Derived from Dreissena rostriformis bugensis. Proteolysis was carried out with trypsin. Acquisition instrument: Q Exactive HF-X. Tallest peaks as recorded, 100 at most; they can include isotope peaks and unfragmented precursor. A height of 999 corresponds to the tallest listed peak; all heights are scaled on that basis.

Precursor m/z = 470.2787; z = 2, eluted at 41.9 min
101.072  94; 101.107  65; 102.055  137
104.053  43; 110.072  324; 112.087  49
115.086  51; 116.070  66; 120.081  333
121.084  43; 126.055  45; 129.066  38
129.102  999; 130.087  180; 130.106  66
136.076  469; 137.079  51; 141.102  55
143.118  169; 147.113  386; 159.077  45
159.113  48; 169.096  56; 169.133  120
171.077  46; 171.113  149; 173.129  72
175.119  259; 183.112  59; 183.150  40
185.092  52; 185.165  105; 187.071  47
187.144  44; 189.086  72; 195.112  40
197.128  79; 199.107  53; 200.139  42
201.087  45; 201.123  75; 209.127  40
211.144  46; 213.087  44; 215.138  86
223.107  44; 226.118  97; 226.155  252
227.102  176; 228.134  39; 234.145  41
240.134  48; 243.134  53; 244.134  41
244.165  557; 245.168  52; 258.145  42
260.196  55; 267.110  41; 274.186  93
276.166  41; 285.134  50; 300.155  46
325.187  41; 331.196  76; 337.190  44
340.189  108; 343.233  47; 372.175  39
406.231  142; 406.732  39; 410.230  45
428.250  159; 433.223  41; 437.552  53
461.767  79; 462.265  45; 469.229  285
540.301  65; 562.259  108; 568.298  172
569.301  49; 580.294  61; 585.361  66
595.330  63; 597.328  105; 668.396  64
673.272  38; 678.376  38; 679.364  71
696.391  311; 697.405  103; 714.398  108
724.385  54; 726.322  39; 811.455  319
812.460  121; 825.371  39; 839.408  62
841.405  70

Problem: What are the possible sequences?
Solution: KPELEVPK (0.99)

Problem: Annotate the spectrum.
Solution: a1 = 101.11 | Imm-E = 102.06 | y1-H2O = 129.10 | y1-NH3 = 130.09 | y1-H2O+i = 130.11 | y1 = 147.11 | b2-NH3 = 209.13 | b2 = 226.16 | y2 = 244.17 | y2+i = 245.17 | b3-H2O = 337.19 | b6-NH3²⁺ = 340.19 | y3 = 343.23 | internal ELE = 372.18 | y7²⁺ = 406.23 | y7²⁺+i = 406.73 | precursor-NH3²⁺ = 461.77 | precursor-NH3²⁺+i = 462.27 | internal PELE = 469.23 | internal PELEV = 568.30 | internal PELEV+i = 569.30 | b5-NH3 = 580.29 | y5 = 585.36 | b5 = 597.33 | a6 = 668.40 | b6-H2O = 678.38 | b6-NH3 = 679.36 | b6 = 696.39 | y6 = 714.40 | y7 = 811.46 | y7+i = 812.46

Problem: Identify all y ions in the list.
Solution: y1, y2, y3, y5, y6 and y7.

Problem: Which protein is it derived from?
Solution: non-specific serine/threonine protein kinase (DPMN_000993, A0A9D4MKL8, Dreissena polymorpha), residues 1161 to 1168.

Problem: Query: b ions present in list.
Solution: b2, b5 and b6.

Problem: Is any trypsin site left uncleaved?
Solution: None present.